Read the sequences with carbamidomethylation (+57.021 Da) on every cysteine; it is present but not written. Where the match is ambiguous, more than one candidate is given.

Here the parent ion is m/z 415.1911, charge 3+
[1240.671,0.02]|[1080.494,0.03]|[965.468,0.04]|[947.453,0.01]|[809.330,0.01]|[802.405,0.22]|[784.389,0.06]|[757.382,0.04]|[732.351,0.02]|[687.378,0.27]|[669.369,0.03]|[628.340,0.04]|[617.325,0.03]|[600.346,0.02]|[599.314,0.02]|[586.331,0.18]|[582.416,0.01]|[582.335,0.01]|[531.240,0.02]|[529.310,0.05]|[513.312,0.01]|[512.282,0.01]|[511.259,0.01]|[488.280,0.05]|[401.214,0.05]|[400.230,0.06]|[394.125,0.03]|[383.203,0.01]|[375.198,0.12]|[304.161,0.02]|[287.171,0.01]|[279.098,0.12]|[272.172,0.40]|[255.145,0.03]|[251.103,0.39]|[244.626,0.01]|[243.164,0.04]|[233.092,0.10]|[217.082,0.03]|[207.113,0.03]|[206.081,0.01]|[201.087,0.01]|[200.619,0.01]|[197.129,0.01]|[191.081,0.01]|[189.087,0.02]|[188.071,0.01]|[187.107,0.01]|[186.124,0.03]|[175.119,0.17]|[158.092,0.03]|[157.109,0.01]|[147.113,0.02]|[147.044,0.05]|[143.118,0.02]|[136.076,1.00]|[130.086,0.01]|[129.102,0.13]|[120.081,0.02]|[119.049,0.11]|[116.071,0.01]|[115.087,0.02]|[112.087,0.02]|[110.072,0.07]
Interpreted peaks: 175.119 is y1 +R | 272.172 is y2 +P | 401.214 is y3 +E | 529.310 is y4 +K | 586.331 is y5 +G | 687.378 is y6 +T | 802.405 is y7 +D | 965.468 is y8 +Y | 1080.494 is y9 +D | 279.098 is b2 +YD | 157.109 is y1-H2O | 158.092 is y1-NH3 | 255.145 is y2-NH3 | 383.203 is y3-H2O | 512.282 is y4-NH3 | 669.369 is y6-H2O | 784.389 is y7-H2O | 947.453 is y8-H2O | 251.103 is a2 | 186.124 is internal GK | 189.087 is internal DT-CO | 217.082 is internal DT | 287.171 is internal TGK | 394.125 is internal DYD | 112.087 is imm(R-NH3) | 136.076 is imm(Y)
Peptide: YDYDTGKEPR
ID confidence: 99%
Modified residues: none
Chemical formula: C54H78N14O20
Error: -0.2 ppm
Bonds covered: 9 of 9
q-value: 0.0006
Protein match: Striatin-3 (LOC113497250, A0A7E5VW16)
Residues: 210-219

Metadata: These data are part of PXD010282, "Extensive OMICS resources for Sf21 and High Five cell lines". Organisms in this study: Spodoptera frugiperda and Trichoplusia ni. Experimental condition: strain: Sf21; material: cells; extract: tryptic peptides, high pH reversed-phase prefractionated; method: MaxQuant Andromeda peak list, HCD FTMS. The protease used was trypsin. Fragment peaks have been charge-reduced to 1+ wherever their charge could be determined.